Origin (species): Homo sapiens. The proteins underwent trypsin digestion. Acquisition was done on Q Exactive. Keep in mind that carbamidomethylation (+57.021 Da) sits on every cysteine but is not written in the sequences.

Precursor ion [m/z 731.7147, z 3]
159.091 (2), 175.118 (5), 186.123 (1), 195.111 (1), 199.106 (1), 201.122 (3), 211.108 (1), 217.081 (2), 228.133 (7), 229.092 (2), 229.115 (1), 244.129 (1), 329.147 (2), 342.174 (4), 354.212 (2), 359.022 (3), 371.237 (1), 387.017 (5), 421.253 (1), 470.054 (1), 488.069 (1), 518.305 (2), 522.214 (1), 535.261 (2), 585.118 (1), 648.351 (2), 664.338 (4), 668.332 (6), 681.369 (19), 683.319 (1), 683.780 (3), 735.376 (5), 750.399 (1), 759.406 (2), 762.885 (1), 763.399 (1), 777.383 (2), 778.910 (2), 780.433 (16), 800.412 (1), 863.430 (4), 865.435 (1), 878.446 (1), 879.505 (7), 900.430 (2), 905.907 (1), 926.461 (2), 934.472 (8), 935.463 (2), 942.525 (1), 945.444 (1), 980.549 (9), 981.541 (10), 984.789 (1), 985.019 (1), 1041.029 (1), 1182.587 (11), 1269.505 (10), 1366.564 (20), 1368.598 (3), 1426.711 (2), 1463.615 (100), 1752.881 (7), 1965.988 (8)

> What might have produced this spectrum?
{"INNVDLVDKTFAQAQDVFR": "99%"}

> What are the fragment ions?
175.118  y1
211.108  b2-NH3
228.133  b2
342.174  b3
421.253  y3
664.338  y5
735.376  y6
762.885  y13++
863.430  y7
865.435  b8-H2O
934.472  y8
1182.587  y10
1752.881  y15
1965.988  y17

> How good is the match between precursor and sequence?
Error in ppm: -0.1 (calculated m/z 731.7148).

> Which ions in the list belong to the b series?
b2 and b3.